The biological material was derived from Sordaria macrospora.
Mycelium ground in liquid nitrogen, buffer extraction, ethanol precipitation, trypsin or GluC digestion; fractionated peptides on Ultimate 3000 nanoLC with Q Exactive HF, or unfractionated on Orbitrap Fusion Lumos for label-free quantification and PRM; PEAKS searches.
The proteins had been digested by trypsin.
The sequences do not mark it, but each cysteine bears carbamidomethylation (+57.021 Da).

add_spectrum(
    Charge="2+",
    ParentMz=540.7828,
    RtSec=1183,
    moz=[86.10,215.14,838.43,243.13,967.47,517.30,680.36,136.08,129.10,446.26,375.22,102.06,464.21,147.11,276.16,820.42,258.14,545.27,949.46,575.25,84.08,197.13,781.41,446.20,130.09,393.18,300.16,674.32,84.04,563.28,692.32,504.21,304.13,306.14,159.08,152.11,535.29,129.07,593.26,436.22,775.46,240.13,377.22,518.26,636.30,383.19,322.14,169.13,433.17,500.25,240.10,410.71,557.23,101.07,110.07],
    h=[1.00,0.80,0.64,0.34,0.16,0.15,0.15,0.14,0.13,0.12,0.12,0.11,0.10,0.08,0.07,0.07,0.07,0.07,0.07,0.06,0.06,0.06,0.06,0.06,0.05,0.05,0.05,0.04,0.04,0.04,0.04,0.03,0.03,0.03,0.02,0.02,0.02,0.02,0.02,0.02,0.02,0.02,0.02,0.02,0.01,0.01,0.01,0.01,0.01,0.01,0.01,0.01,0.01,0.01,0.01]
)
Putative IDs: {"LEGTYAAVEK": "99%"}
Molecular formula: C48H77N11O17; Monoisotopic mass: 1079.5499 Da; Precursor mass error: +1.1 ppm; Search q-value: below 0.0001; Measured neutral mass: 1079.551 Da; Stretches of unproven order: none
Fragment ions: E-H2O immonium 84.04, K-NH3 immonium 84.08, L/I immonium 86.10, E immonium 102.06, y1-H2O 129.10, y1-NH3 130.09, Y immonium 136.08, y1 147.11, int GT 159.08, a2 215.14, b2 243.13, y2-H2O 258.14, y2 276.16, b3 300.16, int GTY-H2O 304.13, int YAA 306.14, int GTY 322.14, y3 375.22, b4-H2O 383.19, int GTYA 393.18, y8-H2O++ 410.71, y4 446.26, y5 517.30, y6 680.36, y7 781.41, y8-H2O 820.42, y8 838.43, y9-H2O 949.46, y9 967.47